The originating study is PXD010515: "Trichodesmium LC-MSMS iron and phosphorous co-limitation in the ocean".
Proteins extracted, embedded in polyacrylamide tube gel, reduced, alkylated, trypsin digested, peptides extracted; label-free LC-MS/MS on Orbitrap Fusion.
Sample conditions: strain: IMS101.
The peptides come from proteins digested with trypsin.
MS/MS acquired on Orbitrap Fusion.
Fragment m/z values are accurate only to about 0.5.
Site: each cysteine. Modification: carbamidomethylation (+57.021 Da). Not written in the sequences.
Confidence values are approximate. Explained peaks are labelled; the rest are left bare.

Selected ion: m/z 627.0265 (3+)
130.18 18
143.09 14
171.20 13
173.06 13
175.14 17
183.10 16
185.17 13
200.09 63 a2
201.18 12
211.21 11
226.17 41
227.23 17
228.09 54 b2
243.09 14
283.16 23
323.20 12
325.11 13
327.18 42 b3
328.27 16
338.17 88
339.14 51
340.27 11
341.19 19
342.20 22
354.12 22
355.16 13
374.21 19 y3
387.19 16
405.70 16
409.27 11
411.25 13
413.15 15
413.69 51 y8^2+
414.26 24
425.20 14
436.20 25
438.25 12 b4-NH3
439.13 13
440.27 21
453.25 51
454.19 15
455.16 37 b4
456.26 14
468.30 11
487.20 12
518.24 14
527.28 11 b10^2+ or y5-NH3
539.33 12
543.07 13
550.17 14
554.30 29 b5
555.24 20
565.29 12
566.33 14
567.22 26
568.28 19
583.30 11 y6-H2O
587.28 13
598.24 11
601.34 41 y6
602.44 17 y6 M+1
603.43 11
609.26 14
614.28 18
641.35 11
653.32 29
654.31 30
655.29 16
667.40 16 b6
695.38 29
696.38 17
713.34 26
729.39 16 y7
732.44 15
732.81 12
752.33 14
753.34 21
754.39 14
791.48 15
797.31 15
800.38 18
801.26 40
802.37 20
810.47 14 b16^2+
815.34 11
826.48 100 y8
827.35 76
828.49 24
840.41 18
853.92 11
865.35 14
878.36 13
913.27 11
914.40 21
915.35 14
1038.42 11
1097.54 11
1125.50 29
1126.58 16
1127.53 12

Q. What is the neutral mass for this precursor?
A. Result 1878.058 Da; calc: (m/z − 1.00728) × 3.

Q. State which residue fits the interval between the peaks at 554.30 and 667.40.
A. It works out to 113.10, which fits leucine or isoleucine (L/I) (residue mass 113.08).

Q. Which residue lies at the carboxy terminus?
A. L/I (leucine or isoleucine).

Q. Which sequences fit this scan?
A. NIVQVLSGEIPQGAVNKL
Estimated confidence: 0.99
Other candidates: none

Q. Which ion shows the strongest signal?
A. The signal at m/z 826.48 is annotated y8: the last 8 residues (PQGAVNKL), charge 1+.

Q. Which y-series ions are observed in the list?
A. y3, y6, y7 and y8.

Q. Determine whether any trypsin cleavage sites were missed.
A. Missed cleavages: 1; C-terminal to K17.

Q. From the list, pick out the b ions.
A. b2, b3, b4, b5, b6 and b16.